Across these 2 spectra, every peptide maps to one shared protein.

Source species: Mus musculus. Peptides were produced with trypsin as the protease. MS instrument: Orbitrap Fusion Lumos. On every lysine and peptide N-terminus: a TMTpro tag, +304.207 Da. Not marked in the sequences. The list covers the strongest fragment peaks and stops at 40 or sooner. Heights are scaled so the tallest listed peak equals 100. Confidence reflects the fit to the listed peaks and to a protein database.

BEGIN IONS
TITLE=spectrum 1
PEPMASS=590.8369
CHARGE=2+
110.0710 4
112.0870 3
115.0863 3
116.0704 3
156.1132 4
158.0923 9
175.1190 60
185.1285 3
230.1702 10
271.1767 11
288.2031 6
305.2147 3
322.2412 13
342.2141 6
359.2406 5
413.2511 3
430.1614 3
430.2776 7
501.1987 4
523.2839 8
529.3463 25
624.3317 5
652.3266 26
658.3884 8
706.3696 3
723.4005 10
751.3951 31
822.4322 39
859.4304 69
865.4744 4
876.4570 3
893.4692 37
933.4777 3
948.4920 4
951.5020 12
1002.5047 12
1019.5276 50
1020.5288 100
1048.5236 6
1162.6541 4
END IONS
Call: W(diox)EVAALR (90%)
Matched peaks: y1 at 175.1190, y2 at 288.2031, y3 at 359.2406, y4 at 430.2776, y5 at 529.3463, y6 at 658.3884, b1 at 523.2839, b2 at 652.3266, b3 at 751.3951, b4 at 822.4322, b5 at 893.4692, y1-NH3 at 158.0923, y2-NH3 at 271.1767, y3-NH3 at 342.2141, y4-NH3 at 413.2511, a2 at 624.3317, a3 at 723.4005, a5 at 865.4744, internal AL at 185.1285, immonium R-NH3 at 112.0870, whole tag at 305.2147

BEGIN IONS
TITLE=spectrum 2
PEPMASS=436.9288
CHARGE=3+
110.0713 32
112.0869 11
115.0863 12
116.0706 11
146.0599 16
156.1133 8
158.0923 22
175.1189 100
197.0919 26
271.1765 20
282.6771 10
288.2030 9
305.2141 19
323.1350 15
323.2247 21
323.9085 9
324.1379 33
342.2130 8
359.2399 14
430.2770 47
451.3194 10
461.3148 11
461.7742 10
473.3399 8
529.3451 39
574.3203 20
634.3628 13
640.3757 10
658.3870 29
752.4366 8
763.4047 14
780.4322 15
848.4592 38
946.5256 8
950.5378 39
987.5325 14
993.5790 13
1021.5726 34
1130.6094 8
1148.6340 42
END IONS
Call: RW(kyn)EVAALR (90%)
Matched peaks: y1 at 175.1189, y2 at 288.2030, y3 at 359.2399, y4 at 430.2770, y5 at 529.3451, y6 at 658.3870, y7 at 848.4592, b1 at 461.3148, b3 at 780.4322, b5 at 950.5378, b6 at 1021.5726, y1-NH3 at 158.0923, y2-NH3 at 271.1765, y3-NH3 at 342.2130, y6-H2O at 640.3757, b2-NH3 at 634.3628, b3-NH3 at 763.4047, a3 at 752.4366, a6 at 993.5790, immonium R-NH3 at 112.0869, whole tag at 305.2141

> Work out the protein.
Cytochrome b-c1 complex subunit 2, mitochondrial (Uqcrc2, Q9DB77).

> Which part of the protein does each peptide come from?
RWEVAALR (148-155), WEVAALR (149-155).

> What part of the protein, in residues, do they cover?
8 of its 453 residues (2%).